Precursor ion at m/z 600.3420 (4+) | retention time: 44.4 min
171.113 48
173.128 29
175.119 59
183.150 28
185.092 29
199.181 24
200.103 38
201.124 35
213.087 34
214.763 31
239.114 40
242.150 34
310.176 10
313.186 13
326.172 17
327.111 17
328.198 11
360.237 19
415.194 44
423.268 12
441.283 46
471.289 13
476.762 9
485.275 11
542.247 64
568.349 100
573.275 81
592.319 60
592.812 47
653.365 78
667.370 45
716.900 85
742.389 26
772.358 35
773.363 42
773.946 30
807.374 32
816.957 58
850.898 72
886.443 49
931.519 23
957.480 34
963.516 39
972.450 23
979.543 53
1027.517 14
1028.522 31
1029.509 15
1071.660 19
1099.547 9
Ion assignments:
200.103: b2
326.172: internal LPD
328.198: b3
423.268: b4-H2O
441.283: b4
471.289: y5
568.349: y6
653.365: b6
667.370: y12^2
716.900: y13^2
816.957: y15^2
979.543: y18^2
Leading candidate: AQKLPDLSLVENKEHKPGPIGK (90%)
Molecular formula: C107H180N30O32
Calculated monoisotopic mass: 2397.3380 Da
Precursor mass error: +0.4 ppm
Cleavages seen: 9 of 21
Source protein: Protein PRRC2C (Prrc2c, Q3TLH4)
Position in protein: 2050-2071

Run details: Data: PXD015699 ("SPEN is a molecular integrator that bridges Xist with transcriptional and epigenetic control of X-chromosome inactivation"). Sample origin: Mus musculus. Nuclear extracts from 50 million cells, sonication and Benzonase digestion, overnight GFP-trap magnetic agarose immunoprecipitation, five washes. Sample details: material: nuclear extract; extract: GFP-trap immunoprecipitate. Protein digestion was performed with trypsin. Measured on Q Exactive HF-X (HCD).